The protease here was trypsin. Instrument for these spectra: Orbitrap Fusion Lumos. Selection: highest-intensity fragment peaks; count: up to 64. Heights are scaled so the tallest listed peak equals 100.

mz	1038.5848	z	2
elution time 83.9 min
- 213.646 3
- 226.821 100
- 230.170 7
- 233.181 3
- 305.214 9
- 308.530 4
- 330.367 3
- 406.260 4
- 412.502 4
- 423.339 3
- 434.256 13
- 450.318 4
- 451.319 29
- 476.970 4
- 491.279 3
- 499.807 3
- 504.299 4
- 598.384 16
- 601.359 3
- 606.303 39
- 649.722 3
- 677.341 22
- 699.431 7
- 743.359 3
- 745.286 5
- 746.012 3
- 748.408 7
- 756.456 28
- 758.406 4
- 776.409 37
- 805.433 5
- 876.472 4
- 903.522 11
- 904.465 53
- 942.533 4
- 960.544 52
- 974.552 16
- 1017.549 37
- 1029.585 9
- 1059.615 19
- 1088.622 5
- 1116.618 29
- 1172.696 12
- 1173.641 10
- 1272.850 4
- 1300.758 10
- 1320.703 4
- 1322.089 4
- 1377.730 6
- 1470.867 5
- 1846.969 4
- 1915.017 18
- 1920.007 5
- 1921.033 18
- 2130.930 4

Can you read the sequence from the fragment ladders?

The precursor at m/z 1038.5848 with charge 2+ has a neutral mass of 2075.155 Da.

The y ladder begins at 19.018 (water plus a proton) and is read from the C-terminus:
y1 451.319: +432.301 = K(+304.21)
y2 598.384: +147.065 = F
y3 699.431: +101.047 = T
y4 756.456: +57.025 = G
y5 903.522: +147.066 = F
y6 960.544: +57.022 = G
y7 1059.615: +99.071 = V
y8 1172.696: +113.081 = L/I
y9 1300.758: +128.062 = Q
y11 1470.867: +170.109 = a gap (could be A + V, or G + L/I, in either order)
Gap between the last y ion and the whole peptide (MH+): 605.30 = a gap (could be D + W, after taking off the terminal +304.21, in either order)

b ladder, starting at 1.007 for a proton, read from the N-terminus:
b1 434.256: +433.249 = E with the terminal +304.21
b2 491.279: +57.023 = G
b3 606.303: +115.024 = D
b4 677.341: +71.038 = A
b5 776.409: +99.068 = V
b6 904.465: +128.056 = Q
b7 1017.549: +113.084 = L/I
b8 1116.618: +99.069 = V
b9 1173.641: +57.023 = G
b10 1320.703: +147.062 = F
b11 1377.730: +57.027 = G
Step from the final b ion to the whole peptide (MH+ - H2O): 680.42 = an unassigned stretch

Match = [+304.2071]-EGDAVQLVGFGTFK[+304.2071], mass (calc.) = 2075.155 Da. Note that the steps do not separate L from I.

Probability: 0.99
Peaks accounted for:
* 305.214 = cleaved tag
* 406.260 = a1
* 434.256 = b1
* 451.319 = y1
* 491.279 = b2
* 598.384 = y2
* 606.303 = b3
* 677.341 = b4
* 699.431 = y3
* 756.456 = y4
* 776.409 = b5
* 876.472 = a6
* 903.522 = y5
* 904.465 = b6
* 942.533 = y6-H2O
* 960.544 = y6
* 1017.549 = b7
* 1029.585 = precursor-H2O++
* 1059.615 = y7
* 1088.622 = a8
* 1116.618 = b8
* 1172.696 = y8
* 1173.641 = b9
* 1300.758 = y9
* 1320.703 = b10
* 1377.730 = b11
* 1470.867 = y11